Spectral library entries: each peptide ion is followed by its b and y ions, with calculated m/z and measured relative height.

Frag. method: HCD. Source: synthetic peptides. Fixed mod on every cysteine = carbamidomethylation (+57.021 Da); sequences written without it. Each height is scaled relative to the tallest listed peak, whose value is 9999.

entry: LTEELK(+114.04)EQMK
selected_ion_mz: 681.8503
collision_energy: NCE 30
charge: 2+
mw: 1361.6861
MZ: [147.113, 215.139, 278.153, 344.182, 406.212, 445.742, 473.224, 510.263, 535.254, 574.784, 586.308, 625.308, 777.392, 828.446, 890.476, 957.489, 1019.519, 1085.547, 1148.562, 1216.588, 1249.609]
rel: [2500, 5200, 2500, 1100, 2099, 1000, 3200, 700, 6201, 1700, 700, 4899, 9999, 700, 8300, 400, 7900, 700, 9398, 500, 2900]
ion: ["y(1)+", "b(2)+", "y(2)+", "b(3)+", "y(3)+", "y(6)++", "b(4)+", "y(7)++", "y(4)+", "y(8)++", "b(5)+", "y(9)++", "y(5)+", "b(6)+", "y(6)+", "b(7)+", "y(7)+", "b(8)+", "y(8)+", "b(9)+", "y(9)+"]

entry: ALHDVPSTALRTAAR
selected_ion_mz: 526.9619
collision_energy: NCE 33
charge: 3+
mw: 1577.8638
MZ: [175.119, 185.128, 322.187, 418.241, 437.214, 522.301, 536.283, 571.836, 629.349, 697.879]
rel: [746, 299, 1194, 149, 896, 7164, 448, 6716, 9999, 2687]
ion: ["y(1)+", "b(2)+", "b(3)+", "y(4)+", "b(4)+", "y(10)++", "b(5)+", "y(11)++", "y(12)++", "y(13)++"]

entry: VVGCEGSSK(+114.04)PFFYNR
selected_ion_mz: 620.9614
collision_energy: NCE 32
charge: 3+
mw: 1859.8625
MZ: [175.119, 199.144, 289.162, 422.211, 452.225, 543.280, 599.294, 630.312, 658.823, 723.344, 746.362, 803.359, 831.870, 843.415, 881.404, 1085.553, 1172.585, 1259.617, 1316.638, 1445.681]
rel: [800, 1600, 400, 1100, 1100, 200, 2199, 200, 200, 200, 1400, 400, 600, 9999, 300, 600, 800, 400, 600, 300]
ion: ["y(1)+", "b(2)+", "y(2)+", "y(6)++", "y(3)+", "y(7)++", "y(4)+", "y(9)++", "y(10)++", "y(11)++", "y(5)+", "y(12)++", "y(13)++", "y(6)+", "y(14)++", "y(7)+", "y(8)+", "y(9)+", "y(10)+", "y(11)+"]

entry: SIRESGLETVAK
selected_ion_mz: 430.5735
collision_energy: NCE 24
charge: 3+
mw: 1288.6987
MZ: [147.113, 159.113, 201.123, 209.637, 218.150, 315.664, 317.218, 330.700, 357.224, 372.206, 418.266, 436.727, 545.299, 547.309, 573.299, 601.841, 630.321, 660.393, 717.414, 743.405, 872.447, 973.495]
rel: [2300, 400, 1500, 600, 2800, 600, 1300, 700, 400, 400, 5497, 700, 8300, 8998, 1000, 800, 9999, 1000, 900, 4099, 1100, 500]
ion: ["y(1)+", "y(3)++", "b(2)+", "y(4)++", "y(2)+", "b(6)++", "y(3)+", "y(6)++", "b(3)+", "b(7)++", "y(4)+", "b(8)++", "y(10)++", "y(5)+", "b(5)+", "y(11)++", "b(6)+", "y(6)+", "y(7)+", "b(7)+", "b(8)+", "b(9)+"]

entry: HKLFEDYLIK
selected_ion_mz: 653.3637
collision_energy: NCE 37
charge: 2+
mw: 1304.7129
MZ: [147.113, 260.197, 266.161, 328.182, 373.281, 379.245, 385.695, 467.227, 523.769, 526.314, 536.344, 584.834, 651.371, 655.356, 770.383, 780.414, 927.482, 933.446, 1040.566, 1046.531, 1159.615, 1168.661]
rel: [9999, 7597, 8700, 300, 2400, 2800, 1800, 2199, 300, 800, 3701, 400, 1300, 1600, 3000, 1200, 2500, 5400, 4299, 3899, 300, 1500]
ion: ["y(1)+", "y(2)+", "b(2)+", "b(5)++", "y(3)+", "b(3)+", "b(6)++", "b(7)++", "b(8)++", "b(4)+", "y(4)+", "y(9)++", "y(5)+", "b(5)+", "b(6)+", "y(6)+", "y(7)+", "b(7)+", "y(8)+", "b(8)+", "b(9)+", "y(9)+"]

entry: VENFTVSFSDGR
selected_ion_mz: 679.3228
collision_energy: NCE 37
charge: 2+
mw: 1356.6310
MZ: [175.119, 229.118, 232.140, 343.161, 347.167, 434.199, 490.230, 581.268, 591.277, 668.300, 767.368, 868.416, 1015.484, 1129.527, 1258.570]
rel: [1000, 5898, 9999, 3100, 500, 1300, 400, 2099, 200, 9701, 6401, 8398, 2900, 3401, 500]
ion: ["y(1)+", "b(2)+", "y(2)+", "b(3)+", "y(3)+", "y(4)+", "b(4)+", "y(5)+", "b(5)+", "y(6)+", "y(7)+", "y(8)+", "y(9)+", "y(10)+", "y(11)+"]

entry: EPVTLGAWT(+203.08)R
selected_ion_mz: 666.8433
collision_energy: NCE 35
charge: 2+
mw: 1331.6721
MZ: [175.119, 227.103, 326.171, 427.219, 665.325, 736.362, 793.384, 906.468, 1007.516, 1106.584]
rel: [2400, 1000, 300, 1000, 1000, 1100, 9999, 4199, 7099, 1999]
ion: ["y(1)+", "b(2)+", "b(3)+", "b(4)+", "y(3)+", "y(4)+", "y(5)+", "y(6)+", "y(7)+", "y(8)+"]

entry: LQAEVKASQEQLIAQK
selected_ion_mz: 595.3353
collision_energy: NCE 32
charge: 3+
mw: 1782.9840
MZ: [147.113, 242.150, 275.171, 313.187, 346.208, 415.243, 442.230, 459.293, 542.785, 572.377, 606.815, 622.354, 671.888, 700.435, 736.409, 740.430, 771.928, 819.446, 827.462, 829.478, 835.957, 957.536, 1044.568, 1084.563, 1115.605, 1212.622, 1243.700, 1325.706, 1342.769]
rel: [1700, 7299, 1700, 1200, 5698, 200, 300, 2800, 700, 1999, 400, 3601, 3100, 1300, 1100, 200, 9999, 200, 3899, 1600, 1100, 800, 3000, 1100, 4199, 200, 1100, 200, 200]
ion: ["y(1)+", "b(2)+", "y(2)+", "b(3)+", "y(3)+", "y(7)++", "b(4)+", "y(4)+", "b(10)++", "y(5)+", "b(11)++", "y(11)++", "y(12)++", "y(6)+", "y(13)++", "b(7)+", "y(14)++", "b(15)++", "b(8)+", "y(7)+", "y(15)++", "y(8)+", "y(9)+", "b(10)+", "y(10)+", "b(11)+", "y(11)+", "b(12)+", "y(12)+"]

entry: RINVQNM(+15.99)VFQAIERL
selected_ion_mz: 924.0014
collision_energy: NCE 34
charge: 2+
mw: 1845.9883
MZ: [270.192, 288.203, 384.235, 417.246, 436.724, 483.304, 486.258, 530.330, 601.367, 611.362, 659.340, 725.405, 729.425, 858.454, 872.441, 876.494, 971.509, 975.562, 1118.578, 1236.641, 1246.636, 1317.673]
rel: [1666, 9999, 1666, 1666, 2084, 1875, 1459, 1042, 2291, 2707, 1459, 2084, 1250, 1042, 1250, 2500, 1666, 2917, 1666, 1459, 1042, 1250]
ion: ["b(2)+", "y(2)+", "b(3)+", "y(3)+", "b(7)++", "b(4)+", "b(8)++", "y(4)+", "y(5)+", "b(5)+", "b(11)++", "b(6)+", "y(6)+", "b(14)++", "b(7)+", "y(7)+", "b(8)+", "y(8)+", "b(9)+", "y(10)+", "b(10)+", "b(11)+"]

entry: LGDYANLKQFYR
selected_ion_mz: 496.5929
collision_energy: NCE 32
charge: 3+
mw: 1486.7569
MZ: [171.113, 175.119, 286.140, 338.182, 427.748, 484.769, 485.251, 520.288, 601.819, 613.309, 634.283, 659.333, 687.844, 741.404, 854.488, 968.531, 1039.568]
rel: [1500, 1600, 600, 800, 200, 1500, 2199, 2700, 4699, 4599, 600, 2700, 9999, 5000, 2099, 3401, 1500]
ion: ["b(2)+", "y(1)+", "b(3)+", "y(2)+", "y(6)++", "y(7)++", "y(3)+", "y(8)++", "y(9)++", "y(4)+", "b(6)+", "y(10)++", "y(11)++", "y(5)+", "y(6)+", "y(7)+", "y(8)+"]